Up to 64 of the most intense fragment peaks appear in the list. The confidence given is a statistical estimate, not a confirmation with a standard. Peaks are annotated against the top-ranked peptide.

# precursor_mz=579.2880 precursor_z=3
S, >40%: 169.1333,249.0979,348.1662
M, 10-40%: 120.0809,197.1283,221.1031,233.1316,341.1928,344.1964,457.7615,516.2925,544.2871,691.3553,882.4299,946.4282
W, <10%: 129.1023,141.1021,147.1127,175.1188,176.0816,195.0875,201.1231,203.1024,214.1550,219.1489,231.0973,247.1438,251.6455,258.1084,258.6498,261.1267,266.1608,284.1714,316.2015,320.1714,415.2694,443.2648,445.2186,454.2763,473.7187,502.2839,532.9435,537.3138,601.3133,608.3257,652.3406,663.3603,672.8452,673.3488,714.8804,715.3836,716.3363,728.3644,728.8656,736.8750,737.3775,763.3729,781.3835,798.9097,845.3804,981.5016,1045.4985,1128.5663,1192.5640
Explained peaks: y1 +K (147.1127), y2 +H (284.1714), y3 +G (341.1928), y4 +I (454.2763), y5 +M[Oxidation] (601.3133), y6 +D (716.3363), y7 +E (845.3804), y8 +T (946.4282), y8++ (473.7187), y9 +V (1045.4985), y10 +F (1192.5640), b2 +[Gln->pyro-Glu]-QH (249.0979), b3 +V (348.1662), b4 +P (445.2186), b5 +V (544.2871), b6 +F (691.3553), y1-H2O (129.1023), y2-H2O (266.1608), y5-CH4SO (537.3138), y6-CH4SO (652.3406), y7-CH4SO (781.3835), y8-CH4SO (882.4299), y9-CH4SO (981.5016), y10-CH4SO (1128.5663), b6-H2O (673.3488), a2 (221.1031), a3 (320.1714), a5 (516.2925), a6 (663.3603), internal VP-CO (169.1333), internal GH (195.0875), internal VP (197.1283), internal VT (201.1231), internal TE-CO (203.1024), internal VF-CO (219.1489), internal TE (231.0973), internal M[Oxidation]I-CO (233.1316), internal VF (247.1438), internal M[Oxidation]I (261.1267), internal PVF (344.1964), internal VPVF (443.2648), imm. F (120.0809)
Proposed sequence: [Gln->pyro-Glu]-QHVPVFVTEDM[Oxidation]IGHK [99%]
PTMs: cyclisation to pyroglutamate on the N-terminus and oxidation on M11 | Calculated mass: 1734.8399 Da | Bonds covered: 13 of 14 | Taxon: Aliivibrio salmonicida

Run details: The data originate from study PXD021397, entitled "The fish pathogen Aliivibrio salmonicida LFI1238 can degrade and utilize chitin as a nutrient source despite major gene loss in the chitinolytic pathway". Sample species: Aliivibrio salmonicida LFI1238. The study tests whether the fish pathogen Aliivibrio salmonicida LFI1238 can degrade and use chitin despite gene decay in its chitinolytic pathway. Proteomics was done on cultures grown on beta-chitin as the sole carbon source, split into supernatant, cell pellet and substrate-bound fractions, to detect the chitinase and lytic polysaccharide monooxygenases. Sample details: strain: LFI1238; medium: minimal medium with 1% beta-chitin as sole carbon source; time: mid-exponential phase. The protease here was trypsin. Instrument: Q Exactive, HCD.